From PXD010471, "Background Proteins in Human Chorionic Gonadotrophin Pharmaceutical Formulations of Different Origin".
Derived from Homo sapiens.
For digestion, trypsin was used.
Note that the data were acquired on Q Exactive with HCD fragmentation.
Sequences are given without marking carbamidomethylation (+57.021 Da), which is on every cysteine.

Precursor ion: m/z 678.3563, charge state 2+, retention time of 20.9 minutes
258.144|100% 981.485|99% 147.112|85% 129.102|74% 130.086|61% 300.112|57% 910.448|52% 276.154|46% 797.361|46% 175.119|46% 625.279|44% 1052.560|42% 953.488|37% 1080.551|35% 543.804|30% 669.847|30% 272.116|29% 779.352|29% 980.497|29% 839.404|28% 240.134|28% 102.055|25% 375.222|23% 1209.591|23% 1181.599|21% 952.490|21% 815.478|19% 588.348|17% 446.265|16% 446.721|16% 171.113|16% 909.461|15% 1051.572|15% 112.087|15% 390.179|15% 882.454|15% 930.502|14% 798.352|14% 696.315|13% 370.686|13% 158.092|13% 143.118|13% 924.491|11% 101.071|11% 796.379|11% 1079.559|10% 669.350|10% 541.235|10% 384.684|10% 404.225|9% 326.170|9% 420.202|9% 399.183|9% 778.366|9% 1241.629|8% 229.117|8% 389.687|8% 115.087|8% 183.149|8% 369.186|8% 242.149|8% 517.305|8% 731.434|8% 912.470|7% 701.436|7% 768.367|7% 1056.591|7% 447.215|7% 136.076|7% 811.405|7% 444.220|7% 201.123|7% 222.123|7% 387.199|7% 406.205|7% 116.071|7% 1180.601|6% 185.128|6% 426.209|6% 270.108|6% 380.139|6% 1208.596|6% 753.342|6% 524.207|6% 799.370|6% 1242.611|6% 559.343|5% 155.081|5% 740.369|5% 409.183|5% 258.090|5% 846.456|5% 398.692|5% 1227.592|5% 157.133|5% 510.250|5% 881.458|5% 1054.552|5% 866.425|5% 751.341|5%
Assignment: PGDRDNLAIQTR
Confidence: near certain, 99%
Mods: none | Calculated mass: 1354.6953 Da | Mass error: +2.0 ppm | Intensity explained: 25% | Cleavages seen: 10 of 11 | Protein match: Insulin-like growth factor-binding protein 7 (IGFBP7, Q16270)
Fragment assignments:
175.119 y1+
404.225 y3+
517.305 y4+
588.348 y5+
701.436 y6+
815.478 y7+
930.502 y8+
543.804 y9++
155.081 b2+
270.108 b3+
426.209 b4+
541.235 b5+
768.367 b7+
384.684 b7++
839.404 b8+
420.202 b8++
952.490 b9+
1080.551 b10+
1181.599 b11+
158.092 y1-NH3+
387.199 y3-NH3+
1241.629 y11-NH3+
409.183 b4-NH3+
524.207 b5-NH3+
751.341 b7-NH3+
740.369 a7+
811.405 a8+
924.491 a9+
669.350 prec-H2O++
669.847 prec-NH3++
101.071 immonium Q
112.087 immonium R-NH3